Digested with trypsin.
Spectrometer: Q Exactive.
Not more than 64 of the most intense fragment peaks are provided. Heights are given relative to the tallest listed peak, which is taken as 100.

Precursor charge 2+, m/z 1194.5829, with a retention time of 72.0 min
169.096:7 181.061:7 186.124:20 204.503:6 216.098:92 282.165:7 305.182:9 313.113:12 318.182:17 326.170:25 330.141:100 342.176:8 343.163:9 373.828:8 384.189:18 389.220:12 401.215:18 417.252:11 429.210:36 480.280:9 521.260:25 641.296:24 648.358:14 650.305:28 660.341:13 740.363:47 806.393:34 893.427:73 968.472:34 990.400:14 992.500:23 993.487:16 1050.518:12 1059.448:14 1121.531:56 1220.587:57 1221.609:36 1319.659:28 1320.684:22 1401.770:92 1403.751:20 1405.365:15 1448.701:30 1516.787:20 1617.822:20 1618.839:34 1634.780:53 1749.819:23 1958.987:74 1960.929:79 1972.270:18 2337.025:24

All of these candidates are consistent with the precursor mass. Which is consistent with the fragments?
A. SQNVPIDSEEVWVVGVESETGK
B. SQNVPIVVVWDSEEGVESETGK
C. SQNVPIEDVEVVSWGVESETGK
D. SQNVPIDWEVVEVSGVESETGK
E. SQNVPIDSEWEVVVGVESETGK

The answer is D, SQNVPIDWEVVEVSGVESETGK. A count of matched b and y ions gives 9 for A, 8 for B, 8 for C, 16 for D and 9 for E.

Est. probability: 99%
Fragment annotation:
* 330.141 = b(3)
* 216.098 = b(2)
* 893.427 = y(9)
* 1220.587 = y(12)
* 1121.531 = y(11)
* 1634.780 = y(15)
* 740.363 = internal-PIDWEV
* 429.210 = b(4)
* 806.393 = y(8)
* 1448.701 = y(14)
* 650.305 = y(6)
* 1319.659 = y(13)
* 521.260 = y(5)
* 326.170 = internal-PID
* 641.296 = internal-PIDWE
* 992.500 = y(10)
* 1749.819 = y(16)
* 186.124 = y(2)-H2O
* 401.215 = a(4)
* 660.341 = y(13)^2
* 313.113 = b(3)-NH3
* 305.182 = y(3)
* 342.176 = internal-QNV